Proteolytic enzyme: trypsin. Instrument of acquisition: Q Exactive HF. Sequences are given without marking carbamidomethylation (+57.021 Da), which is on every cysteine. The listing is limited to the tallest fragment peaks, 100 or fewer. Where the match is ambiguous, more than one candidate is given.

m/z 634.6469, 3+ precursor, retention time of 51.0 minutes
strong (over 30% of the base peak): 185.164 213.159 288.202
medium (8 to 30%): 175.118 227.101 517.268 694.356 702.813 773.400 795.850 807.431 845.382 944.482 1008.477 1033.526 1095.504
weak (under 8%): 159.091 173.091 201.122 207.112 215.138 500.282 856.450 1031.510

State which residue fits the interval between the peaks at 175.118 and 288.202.
A difference of 113.084 is observed; it matches leucine or isoleucine (L/I), residue mass 113.084.

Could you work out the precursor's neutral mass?
1900.919 Da, calculated as (m/z − 1.00728) × 3.

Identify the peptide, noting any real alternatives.
LVVWGN[Deamidated]HSPTM[Oxidation]YPDIR
Confidence: 95%
Competing matches: -

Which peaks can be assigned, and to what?
288.202 y2, 185.164 a2, 213.159 b2, 1008.477 y8, 175.118 y1, 702.813 y12++, 795.850 y13++, 1095.504 y9, 845.382 y14++, 944.482 y8-CH4SO, 159.091 Imm-W, 500.282 y4, 1031.510 y9-CH4SO

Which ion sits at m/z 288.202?
m/z 288.202 is assigned as y2, that is, the last 2 residues (IR), charge 1+.

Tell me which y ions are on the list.
y1, y2, y4, y8, y9, y12, y13 and y14.

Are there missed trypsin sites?
Missed sites: 0.